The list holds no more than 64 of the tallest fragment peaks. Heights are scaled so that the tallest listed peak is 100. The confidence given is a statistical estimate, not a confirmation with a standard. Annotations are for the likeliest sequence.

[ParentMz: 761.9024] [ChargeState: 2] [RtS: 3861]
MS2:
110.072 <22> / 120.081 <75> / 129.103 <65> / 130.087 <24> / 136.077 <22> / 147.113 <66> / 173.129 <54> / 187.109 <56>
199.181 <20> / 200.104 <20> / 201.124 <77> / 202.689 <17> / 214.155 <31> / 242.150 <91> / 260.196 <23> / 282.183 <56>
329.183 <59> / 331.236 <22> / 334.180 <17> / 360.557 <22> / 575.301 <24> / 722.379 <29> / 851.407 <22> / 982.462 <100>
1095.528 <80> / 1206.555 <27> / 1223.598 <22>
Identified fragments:
  147.113 y1 +K
  260.196 y2 +L
  331.236 y3 +A
  575.301 y5 +ED
  722.379 y6 +F
  851.407 y7 +E
  982.462 y8 +M
  1095.528 y9 +L
  1223.598 y10 +Q
  187.109 b2 +VS
  129.103 y1-H2O
  130.087 y1-NH3
  1206.555 y10-NH3
  282.183 b3-H2O
  173.129 int. SI-CO
  201.124 int. SI
  214.155 int. IQ-CO
  242.150 int. IQ
  329.183 int. SIQ
  120.081 imm F
Candidate peptides:
  VSIQLMEFEDALK: almost certain, 99%
Share of listed intensity explained: 88%
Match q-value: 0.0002
Protein's organism: Dictyostelium discoideum
Neutral mass: 1521.790 Da

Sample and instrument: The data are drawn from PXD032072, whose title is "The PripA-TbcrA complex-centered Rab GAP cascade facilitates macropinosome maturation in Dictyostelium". Taxon: Dictyostelium discoideum. Digest: trypsin. Acquisition: HCD on Q Exactive.